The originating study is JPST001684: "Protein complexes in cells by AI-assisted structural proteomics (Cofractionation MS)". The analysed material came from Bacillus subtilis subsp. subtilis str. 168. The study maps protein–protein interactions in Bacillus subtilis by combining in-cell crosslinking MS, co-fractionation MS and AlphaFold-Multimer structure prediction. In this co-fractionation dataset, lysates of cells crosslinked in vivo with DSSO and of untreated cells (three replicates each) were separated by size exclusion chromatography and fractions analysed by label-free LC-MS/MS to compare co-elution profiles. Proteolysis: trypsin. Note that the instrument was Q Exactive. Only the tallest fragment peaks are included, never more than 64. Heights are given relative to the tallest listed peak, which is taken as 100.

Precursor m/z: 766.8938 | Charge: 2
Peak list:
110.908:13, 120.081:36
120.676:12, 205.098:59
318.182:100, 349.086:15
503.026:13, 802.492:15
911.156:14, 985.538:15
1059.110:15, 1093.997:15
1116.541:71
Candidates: {"FGLVPADTFFYQK": "probable"}
Modified residues: none; Molecular formula: C76H105N15O19; Calculated mass: 1531.7711 Da; Matched intensity: 68%; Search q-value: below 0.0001; Protein match: Chemotaxis protein methyltransferase (cheR, P31105); Organism: Bacillus subtilis; Precursor neutral mass: 1531.773 Da; Residues the ladder does not order: F1-G2, P5-K13
Annotation:
- 318.182: b(3)
- 1116.541: y(9)
- 205.098: b(2)
- 120.081: imm. F